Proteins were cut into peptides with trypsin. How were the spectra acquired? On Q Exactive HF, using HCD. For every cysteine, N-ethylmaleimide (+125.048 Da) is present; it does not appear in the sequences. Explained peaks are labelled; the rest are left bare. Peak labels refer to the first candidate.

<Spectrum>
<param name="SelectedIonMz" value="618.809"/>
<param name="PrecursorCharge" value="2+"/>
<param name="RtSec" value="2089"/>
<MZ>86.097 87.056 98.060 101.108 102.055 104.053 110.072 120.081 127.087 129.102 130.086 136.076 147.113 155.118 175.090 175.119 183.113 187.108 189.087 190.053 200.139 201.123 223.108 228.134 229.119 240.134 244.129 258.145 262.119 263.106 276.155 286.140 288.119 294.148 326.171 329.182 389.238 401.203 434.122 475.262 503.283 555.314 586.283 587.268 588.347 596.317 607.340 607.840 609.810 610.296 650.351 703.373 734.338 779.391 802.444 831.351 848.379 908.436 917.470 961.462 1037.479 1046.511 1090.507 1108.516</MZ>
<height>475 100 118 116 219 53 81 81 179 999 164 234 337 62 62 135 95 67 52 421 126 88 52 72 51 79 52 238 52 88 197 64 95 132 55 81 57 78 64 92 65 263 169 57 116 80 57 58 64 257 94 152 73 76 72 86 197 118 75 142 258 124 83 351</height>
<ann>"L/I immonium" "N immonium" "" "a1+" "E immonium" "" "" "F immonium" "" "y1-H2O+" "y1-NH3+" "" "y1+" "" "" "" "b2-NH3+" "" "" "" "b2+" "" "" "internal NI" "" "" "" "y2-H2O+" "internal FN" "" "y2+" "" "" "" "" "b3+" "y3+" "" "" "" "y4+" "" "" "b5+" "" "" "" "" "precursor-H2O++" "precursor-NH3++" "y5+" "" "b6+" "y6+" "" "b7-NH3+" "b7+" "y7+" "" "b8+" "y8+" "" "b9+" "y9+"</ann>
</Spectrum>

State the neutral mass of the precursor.
The calculation (m/z − 1.00728) × 2 returns 1235.603 Da.

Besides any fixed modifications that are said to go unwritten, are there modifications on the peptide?
No, there is none to report.

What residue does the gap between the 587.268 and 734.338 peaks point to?
The separation is 147.070, consistent with phenylalanine (F) at residue mass 147.068.

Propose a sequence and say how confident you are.
KAEEEFNIEK
Estimated confidence: 99%

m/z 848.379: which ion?
You are looking at b7+ at m/z 848.379, which corresponds to the first 7 residues (KAEEEFN), charge 1+.

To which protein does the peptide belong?
V-type proton ATPase subunit E (vha-8, Q95X44), residues 33 to 42.

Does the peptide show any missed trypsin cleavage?
1, C-terminal to K1.

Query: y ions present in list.
y1, y2, y3, y4, y5, y6, y7, y8 and y9.